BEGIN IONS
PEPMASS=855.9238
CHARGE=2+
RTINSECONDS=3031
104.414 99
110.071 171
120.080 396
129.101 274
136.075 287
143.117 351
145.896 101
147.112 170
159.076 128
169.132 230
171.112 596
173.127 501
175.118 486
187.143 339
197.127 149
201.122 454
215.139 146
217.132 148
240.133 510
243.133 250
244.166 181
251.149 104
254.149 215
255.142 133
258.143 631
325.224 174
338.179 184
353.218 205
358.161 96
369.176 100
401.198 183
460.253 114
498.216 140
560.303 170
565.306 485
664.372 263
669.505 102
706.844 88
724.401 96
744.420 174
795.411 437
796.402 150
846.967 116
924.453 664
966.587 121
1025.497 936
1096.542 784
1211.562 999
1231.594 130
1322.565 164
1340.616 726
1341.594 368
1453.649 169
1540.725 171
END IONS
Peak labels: 1211.562 y10, 1025.497 y8, 1096.542 y9, 1340.616 y11, 924.453 y7, 258.143 b3, 171.112 b2, 240.133 b3-H2O, 173.127 internal-SL-CO, 175.118 y1, 565.306 y4, 201.122 internal-SL, 795.411 y6, 143.117 a2, 136.075 imm(Y), 664.372 y5, 243.133 internal-LE, 353.218 b4-H2O, 338.179 y2, 401.198 internal-ASLE, 1540.725 y13, 215.139 internal-LE-CO, 159.076 internal-AS, 358.161 internal-LED
Sequence: VASLEDATEMVNLYR
Certainty: 99%
Close rivals: -
Elemental formula: C73H119N19O26S; Monoisotopic mass: 1709.8294 Da; Explained intensity: 67%; Measured neutral mass: 1709.833 Da; Stretches of unproven order: V1-A2, N12-L13

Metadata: Proteolysis was carried out with trypsin. Tandem mass spectra were obtained on Q Exactive HF-X.